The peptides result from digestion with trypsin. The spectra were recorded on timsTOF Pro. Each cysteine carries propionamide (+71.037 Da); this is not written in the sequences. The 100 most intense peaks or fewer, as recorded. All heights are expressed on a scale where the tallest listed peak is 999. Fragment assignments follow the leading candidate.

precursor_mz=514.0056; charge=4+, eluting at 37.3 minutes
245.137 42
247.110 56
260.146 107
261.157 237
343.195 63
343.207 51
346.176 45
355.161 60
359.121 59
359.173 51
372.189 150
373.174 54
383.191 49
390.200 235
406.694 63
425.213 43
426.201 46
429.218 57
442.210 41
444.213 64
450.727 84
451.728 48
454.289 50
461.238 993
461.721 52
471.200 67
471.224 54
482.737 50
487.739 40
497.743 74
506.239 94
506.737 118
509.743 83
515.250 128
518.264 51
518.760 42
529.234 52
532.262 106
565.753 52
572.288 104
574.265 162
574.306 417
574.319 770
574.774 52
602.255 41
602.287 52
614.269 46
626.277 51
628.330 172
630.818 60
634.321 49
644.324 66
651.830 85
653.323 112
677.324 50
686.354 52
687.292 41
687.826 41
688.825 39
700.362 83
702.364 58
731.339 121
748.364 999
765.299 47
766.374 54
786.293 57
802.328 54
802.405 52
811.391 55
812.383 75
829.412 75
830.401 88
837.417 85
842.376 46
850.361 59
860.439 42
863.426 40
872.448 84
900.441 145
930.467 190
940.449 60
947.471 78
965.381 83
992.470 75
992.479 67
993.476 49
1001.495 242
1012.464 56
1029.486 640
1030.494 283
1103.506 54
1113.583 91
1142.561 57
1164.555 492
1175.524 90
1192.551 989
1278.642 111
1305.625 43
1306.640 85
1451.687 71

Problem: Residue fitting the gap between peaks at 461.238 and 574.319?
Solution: A residue mass of 113.084, that of leucine or isoleucine (L/I), matches the observed gap of 113.081.

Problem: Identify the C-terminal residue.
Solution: Lysine (K)

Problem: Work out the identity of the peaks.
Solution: y2 +NK (261.157), y3 +E (390.200), y4 +A (461.238), y5 +I (574.319), y6 +C (748.364), y11(2+) (677.324), b3 +KVD (343.195), b6 +KND (700.362), b7 +E (829.412), b8 +A (900.441), b8(2+) (450.727), b9 +E (1029.486), b10 +Y (1192.551), b11 +I (1305.625), b11(2+) (653.323), y3-18 (372.189), y3-17 (373.174), y4-17 (444.213), y6-17 (731.339), b7-18 (811.391), b7-17 (812.383), b7-17(2+) (406.694), b8-17(2+) (442.210), b9-17 (1012.464), b9-18(2+) (506.239), b9-17(2+) (506.737), b10-17 (1175.524), b11-18(2+) (644.324), a8 (872.448), a9 (1001.495), a10 (1164.555), parent-17(4+) (509.743), int. NDE (359.121), int. CIA (359.173), b9 13C (1030.494)

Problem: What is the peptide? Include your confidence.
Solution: KVDKNDEAEYICIAENK
Est. probability: 0.99

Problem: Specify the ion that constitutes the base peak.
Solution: At m/z 748.364 the ion is y6, which denotes the last 6 residues (CIAENK), charge 1+.

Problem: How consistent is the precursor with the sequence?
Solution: That is an error of +4.8 ppm, since the calculated m/z is 514.0031.

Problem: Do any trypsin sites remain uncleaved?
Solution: The number of missed sites is 2: after K1 and K4.